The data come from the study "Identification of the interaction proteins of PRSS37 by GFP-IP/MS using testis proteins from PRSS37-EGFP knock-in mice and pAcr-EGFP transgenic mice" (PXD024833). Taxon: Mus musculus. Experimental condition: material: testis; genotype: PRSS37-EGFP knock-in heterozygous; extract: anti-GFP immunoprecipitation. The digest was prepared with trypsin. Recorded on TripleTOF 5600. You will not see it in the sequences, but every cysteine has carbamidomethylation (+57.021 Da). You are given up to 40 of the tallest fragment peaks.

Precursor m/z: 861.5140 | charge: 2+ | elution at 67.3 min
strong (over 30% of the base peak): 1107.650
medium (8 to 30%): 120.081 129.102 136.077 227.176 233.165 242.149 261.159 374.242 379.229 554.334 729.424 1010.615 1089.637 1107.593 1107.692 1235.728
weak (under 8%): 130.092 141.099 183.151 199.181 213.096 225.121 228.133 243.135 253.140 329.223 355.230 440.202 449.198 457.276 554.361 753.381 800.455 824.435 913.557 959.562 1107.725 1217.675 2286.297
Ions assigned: imm. F 120.081; LL-CO internal 199.181; LL internal 227.176; a2 233.165; LQ internal 242.149; b2 261.159; b3 374.242; y9++ 457.276; y11++ 554.334; y7 729.424; y8 800.455; y9 913.557; y10 1010.615; y11-H2O 1089.637; y11 1107.650; b12-NH3 1217.675; y12 1235.728
Peptide: LFLLQPPLAPSGLSLR
Reliability: confident
Theoretical neutral mass: 1721.0240 Da; Precursor error: -6.1 ppm; Matched intensity: 64%; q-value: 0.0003; Taxon: Mus musculus; Stretches of unproven order: L1-F2, P10-R16